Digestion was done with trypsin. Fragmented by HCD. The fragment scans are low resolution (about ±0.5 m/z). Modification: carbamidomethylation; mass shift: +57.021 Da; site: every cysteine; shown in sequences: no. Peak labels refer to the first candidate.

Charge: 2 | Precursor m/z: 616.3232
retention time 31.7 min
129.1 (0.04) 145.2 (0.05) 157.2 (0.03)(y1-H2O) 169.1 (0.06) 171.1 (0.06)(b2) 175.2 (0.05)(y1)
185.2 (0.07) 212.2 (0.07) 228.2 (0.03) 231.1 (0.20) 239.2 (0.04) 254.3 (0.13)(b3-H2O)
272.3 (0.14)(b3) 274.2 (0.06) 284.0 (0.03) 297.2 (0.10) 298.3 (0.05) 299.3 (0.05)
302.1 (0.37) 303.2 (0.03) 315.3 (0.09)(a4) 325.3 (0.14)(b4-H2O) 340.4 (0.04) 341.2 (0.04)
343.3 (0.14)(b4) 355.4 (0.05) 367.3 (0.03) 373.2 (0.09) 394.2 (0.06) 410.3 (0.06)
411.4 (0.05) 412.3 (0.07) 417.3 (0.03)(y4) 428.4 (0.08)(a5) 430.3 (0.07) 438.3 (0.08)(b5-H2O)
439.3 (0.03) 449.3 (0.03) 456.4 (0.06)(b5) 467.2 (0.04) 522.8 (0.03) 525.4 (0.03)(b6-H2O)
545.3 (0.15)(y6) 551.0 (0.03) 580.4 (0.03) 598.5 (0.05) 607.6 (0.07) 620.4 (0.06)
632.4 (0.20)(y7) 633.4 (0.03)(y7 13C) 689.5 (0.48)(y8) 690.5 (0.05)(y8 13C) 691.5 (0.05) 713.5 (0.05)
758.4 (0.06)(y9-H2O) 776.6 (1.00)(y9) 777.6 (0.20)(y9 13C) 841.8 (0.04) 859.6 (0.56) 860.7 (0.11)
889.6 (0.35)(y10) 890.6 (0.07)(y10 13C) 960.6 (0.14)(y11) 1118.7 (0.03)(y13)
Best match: LGTALSGSGANAGR
Reliability: 99%
Lower-ranked matches: none found
PTMs: none
Chemical formula: C49H86N18O19
Calculated monoisotopic mass: 1230.6317 Da
Precursor mass error: +0.1 ppm
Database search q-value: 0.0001
Protein: Bacterial Ig domain-containing protein (DR_2528, Q9RRG4)
Taxon: Deinococcus radiodurans
Order taken from the database: G9-A10, N11-G13